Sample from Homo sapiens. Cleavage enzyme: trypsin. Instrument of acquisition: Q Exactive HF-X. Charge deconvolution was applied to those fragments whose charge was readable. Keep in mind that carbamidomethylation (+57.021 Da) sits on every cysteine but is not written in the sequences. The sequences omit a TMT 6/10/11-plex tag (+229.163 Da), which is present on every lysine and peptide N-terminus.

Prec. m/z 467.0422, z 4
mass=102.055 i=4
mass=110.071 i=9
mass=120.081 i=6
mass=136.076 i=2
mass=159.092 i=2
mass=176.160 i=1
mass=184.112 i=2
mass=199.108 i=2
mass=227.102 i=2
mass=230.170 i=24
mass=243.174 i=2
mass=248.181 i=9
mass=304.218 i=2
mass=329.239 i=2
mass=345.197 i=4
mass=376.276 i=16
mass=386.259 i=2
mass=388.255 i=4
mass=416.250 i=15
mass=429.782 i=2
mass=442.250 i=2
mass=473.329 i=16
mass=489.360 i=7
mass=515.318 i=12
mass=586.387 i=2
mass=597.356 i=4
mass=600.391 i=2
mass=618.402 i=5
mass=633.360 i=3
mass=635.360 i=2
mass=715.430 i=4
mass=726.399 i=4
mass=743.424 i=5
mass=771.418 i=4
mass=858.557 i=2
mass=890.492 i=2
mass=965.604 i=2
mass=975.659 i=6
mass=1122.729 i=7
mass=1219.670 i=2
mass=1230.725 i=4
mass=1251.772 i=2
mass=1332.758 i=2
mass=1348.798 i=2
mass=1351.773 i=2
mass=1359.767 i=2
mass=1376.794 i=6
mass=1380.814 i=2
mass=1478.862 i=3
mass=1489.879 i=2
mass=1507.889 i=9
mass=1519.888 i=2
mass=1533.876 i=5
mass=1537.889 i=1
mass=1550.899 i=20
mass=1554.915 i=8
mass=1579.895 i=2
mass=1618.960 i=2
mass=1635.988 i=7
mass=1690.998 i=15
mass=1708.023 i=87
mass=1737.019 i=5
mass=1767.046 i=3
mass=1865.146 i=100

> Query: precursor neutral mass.
1864.140 Da [(m/z − 1.00728) × 4].

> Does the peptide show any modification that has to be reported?
No, none.

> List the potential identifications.
VREEFKELK (firm)

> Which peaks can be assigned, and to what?
102.055 immonium E; 120.081 immonium F; 230.170 cleaved tag; 243.174 b2++; 329.239 b1; 376.276 y1; 489.360 y2; 586.387 a3; 597.356 b3-NH3; 600.391 y3-H2O; 618.402 y3; 715.430 a4; 726.399 b4-NH3; 743.424 b4; 890.492 b5; 975.659 y4; 1122.729 y5; 1230.725 b6-NH3; 1251.772 y6; 1348.798 a7; 1359.767 b7-NH3; 1376.794 b7; 1380.814 y7; 1489.879 b8; 1519.888 y8-NH3; 1865.146 prec